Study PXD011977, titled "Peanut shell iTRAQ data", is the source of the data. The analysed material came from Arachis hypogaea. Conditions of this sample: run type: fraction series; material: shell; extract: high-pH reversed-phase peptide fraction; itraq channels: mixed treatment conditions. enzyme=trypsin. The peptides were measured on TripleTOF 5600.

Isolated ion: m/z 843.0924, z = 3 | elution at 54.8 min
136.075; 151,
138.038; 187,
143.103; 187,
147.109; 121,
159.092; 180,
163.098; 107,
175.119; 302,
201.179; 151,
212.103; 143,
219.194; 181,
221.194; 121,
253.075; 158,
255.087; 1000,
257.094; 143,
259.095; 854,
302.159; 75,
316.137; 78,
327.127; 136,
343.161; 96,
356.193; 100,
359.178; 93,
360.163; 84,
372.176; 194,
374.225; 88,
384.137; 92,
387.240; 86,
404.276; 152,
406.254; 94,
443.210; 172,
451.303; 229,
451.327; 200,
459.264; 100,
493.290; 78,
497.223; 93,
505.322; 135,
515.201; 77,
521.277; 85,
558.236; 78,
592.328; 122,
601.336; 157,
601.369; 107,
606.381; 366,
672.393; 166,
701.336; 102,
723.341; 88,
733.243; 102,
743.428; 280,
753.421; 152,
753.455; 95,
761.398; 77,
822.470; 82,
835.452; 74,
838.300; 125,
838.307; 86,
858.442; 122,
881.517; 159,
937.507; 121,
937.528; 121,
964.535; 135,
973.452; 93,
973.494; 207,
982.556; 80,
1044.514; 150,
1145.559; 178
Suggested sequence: [iTRAQ8plex]-TSIFQTALDTTADDAAAAAAAAR
Posterior probability: 0.99
Elemental formula: C100[13C]7H175N30[15N]O39; Calculated mass: 2526.2869 Da; Explained intensity: 24%; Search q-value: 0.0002; Protein: ABC transporter G family member (Ahy_B08g094432, A0A444Y907); Residues: 62-84; Protein's organism: Arachis hypogaea; Precursor neutral mass: 2526.255 Da; Order taken from the database: A7-T10
Fragment assignments: y1 = 175.119; b1 = 406.254; y5 = 459.264; b2 = 493.290; y7 = 601.336; b3 = 606.381; y9 = 743.428; b4 = 753.455; y10 = 858.442; b5 = 881.517; b6-H2O = 964.535; y11 = 973.452; b6 = 982.556; y12 = 1044.514; y13 = 1145.559